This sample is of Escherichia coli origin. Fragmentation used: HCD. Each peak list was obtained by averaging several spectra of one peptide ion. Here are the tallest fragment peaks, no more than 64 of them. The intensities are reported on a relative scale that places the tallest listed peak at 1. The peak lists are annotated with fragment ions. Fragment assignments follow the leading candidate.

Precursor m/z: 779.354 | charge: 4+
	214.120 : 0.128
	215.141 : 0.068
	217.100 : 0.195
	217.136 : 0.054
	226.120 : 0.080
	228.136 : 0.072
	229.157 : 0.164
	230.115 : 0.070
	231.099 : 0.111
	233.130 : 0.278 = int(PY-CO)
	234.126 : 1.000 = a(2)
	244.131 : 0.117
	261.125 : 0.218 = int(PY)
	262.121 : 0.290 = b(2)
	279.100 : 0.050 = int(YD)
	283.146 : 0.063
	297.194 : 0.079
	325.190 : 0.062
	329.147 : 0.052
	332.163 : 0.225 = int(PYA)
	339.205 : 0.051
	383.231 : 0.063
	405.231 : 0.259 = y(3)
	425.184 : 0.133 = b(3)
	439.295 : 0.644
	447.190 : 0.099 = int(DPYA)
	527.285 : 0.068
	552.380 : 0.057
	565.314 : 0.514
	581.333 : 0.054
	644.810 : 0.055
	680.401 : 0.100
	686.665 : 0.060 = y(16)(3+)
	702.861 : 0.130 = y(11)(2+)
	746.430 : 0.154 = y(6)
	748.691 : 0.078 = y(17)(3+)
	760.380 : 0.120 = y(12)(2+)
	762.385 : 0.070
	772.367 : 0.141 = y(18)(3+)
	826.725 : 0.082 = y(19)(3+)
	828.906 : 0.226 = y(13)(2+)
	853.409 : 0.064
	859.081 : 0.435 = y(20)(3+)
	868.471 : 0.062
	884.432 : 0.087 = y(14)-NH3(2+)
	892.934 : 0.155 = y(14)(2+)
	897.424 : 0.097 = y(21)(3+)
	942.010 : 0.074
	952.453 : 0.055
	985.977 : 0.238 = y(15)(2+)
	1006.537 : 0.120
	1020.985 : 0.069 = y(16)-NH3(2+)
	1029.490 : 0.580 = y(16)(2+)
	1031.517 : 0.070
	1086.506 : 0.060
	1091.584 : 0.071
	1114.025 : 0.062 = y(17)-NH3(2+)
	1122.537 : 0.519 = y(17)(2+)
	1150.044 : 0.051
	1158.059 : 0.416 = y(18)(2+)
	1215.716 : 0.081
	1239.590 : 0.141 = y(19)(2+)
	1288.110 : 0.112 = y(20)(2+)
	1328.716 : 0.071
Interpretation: NFYDPYAWSWQHDNSRWDLLDVMR
Match probability: 99%
PTMs: none
Taxon: Escherichia coli